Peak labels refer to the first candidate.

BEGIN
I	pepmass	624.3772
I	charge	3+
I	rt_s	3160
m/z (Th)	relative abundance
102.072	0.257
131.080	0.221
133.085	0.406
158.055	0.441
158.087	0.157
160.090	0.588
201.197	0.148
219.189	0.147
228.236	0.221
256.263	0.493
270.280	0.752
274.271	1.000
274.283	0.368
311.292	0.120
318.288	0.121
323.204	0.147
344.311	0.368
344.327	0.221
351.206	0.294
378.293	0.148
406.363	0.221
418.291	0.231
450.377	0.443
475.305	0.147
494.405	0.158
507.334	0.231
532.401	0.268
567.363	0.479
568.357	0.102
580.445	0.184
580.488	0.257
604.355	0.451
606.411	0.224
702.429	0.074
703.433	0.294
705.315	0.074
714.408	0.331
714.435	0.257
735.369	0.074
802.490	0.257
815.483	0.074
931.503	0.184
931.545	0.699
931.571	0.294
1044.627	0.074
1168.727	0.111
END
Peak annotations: 567.36 -> y5, 714.44 -> y6 +F, 1168.73 -> y10, 418.29 -> b1 +(itraq8)-L, 604.36 -> b3 +GE, 703.43 -> b4 +V, 802.49 -> b5 +V, 931.55 -> b6 +E, 1044.63 -> b7 +L
Leading candidate: (itraq8)-LGEVVELLFPPVVR (very strong)
Modified residues: an iTRAQ 8-plex tag on the N-terminus; Chemical formula: C82[13C]7H147N20[15N]O22; Explained intensity: 22%; Bonds covered: 8 of 13; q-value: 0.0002; Protein: Phosphatidate phosphatase LPIN3 (Lpin3, Q99PI4); Position in protein: 805-818; Observed mass: 1870.110 Da; Residues whose order the peaks leave open: G2-E3, P10-R14

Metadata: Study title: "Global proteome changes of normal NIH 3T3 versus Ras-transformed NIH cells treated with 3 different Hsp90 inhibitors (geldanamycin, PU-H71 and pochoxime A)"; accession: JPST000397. Sample source (organism): Mus musculus. Experimental condition: material: cultured fibroblast cells; time: 24 h treatment; medium: DMEM with 10% fetal bovine serum; mixed in run: normal NIH-3T3 and Ras-transformed NIH-3T3 cells treated with vehicle (DMSO), geldanamycin, PU-H71 or pochoxime A. Peptides were produced with trypsin as the protease. Mass spectrometer used: TripleTOF 5600.